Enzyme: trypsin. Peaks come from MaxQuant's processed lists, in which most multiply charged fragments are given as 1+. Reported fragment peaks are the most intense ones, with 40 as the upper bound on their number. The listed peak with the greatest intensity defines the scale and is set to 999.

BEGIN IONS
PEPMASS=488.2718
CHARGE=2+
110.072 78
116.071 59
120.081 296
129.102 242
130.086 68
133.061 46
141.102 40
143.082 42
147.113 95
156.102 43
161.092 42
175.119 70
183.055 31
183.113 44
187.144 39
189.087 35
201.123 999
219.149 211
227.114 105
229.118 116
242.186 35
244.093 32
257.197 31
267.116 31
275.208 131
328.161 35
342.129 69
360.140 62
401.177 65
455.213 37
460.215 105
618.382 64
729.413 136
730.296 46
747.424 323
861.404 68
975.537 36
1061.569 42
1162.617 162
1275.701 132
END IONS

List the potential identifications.
DIEETIKK
Confidence: 0.95

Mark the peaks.
129.10 y1-H2O | 130.09 y1-NH3 | 147.11 y1 | 201.12 a2 | 229.12 b2 | 242.19 int IK | 257.20 y2-H2O | 275.21 y2 | 342.13 int EET-H2O | 360.14 int EET | 618.38 y5 | 729.41 y6-H2O | 747.42 y6 | 975.54 precursor

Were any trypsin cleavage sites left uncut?
The number of missed sites is 1: after K7.

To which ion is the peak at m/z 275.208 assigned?
The peak at m/z 275.208 is assigned to y2, which represents the last 2 residues (KK), charge 1+.

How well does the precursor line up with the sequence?
That is an error of +0.6 ppm, since the calculated m/z is 488.2715.

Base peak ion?
m/z 201.123 is identified as a2, representing the first 2 residues (DI), charge 1+, minus CO.